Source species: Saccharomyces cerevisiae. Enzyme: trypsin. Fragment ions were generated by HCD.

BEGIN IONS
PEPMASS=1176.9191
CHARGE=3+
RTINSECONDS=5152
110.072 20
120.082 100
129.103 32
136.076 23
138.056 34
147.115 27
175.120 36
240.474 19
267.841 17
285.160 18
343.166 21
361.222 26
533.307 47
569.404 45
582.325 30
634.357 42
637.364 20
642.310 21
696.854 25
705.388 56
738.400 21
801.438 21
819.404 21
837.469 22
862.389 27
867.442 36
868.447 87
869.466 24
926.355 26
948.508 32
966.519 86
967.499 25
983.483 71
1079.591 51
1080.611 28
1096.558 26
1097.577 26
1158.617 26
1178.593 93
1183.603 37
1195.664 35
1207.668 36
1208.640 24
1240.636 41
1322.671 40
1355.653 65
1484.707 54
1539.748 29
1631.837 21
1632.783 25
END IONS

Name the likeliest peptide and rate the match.
HLTVWTEVLQDSFLDLFEN(+0.98)GSLDYATATSVR (0.98)

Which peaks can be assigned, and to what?
175.120 (y(1)), 361.222 (y(3)), 533.307 (y(5)), 634.357 (y(6)), 705.388 (y(7)), 868.447 (y(8)), 983.483 (y(9)), 1096.558 (y(10)), 1183.603 (y(11)), 1240.636 (y(12)), 1355.653 (y(13)), 1484.707 (y(14)), 1539.748 (y(27)++), 738.400 (b(6)), 867.442 (b(7)), 966.519 (b(8)), 1079.591 (b(9)), 1207.668 (b(10)), 1322.671 (b(11)), 948.508 (b(8)-H2O), 696.854 (b(12)-NH3++), 110.072 (immonium H), 120.082 (immonium F), 136.076 (immonium Y)

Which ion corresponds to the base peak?
The peak at m/z 120.082 is immonium F: the immonium ion of phenylalanine.

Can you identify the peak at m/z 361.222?
Peak at m/z 361.222, assigned y(3): the last 3 residues (SVR), charge 1+.

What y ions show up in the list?
y1, y3, y5, y6, y7, y8, y9, y10, y11, y12, y13, y14 and y27.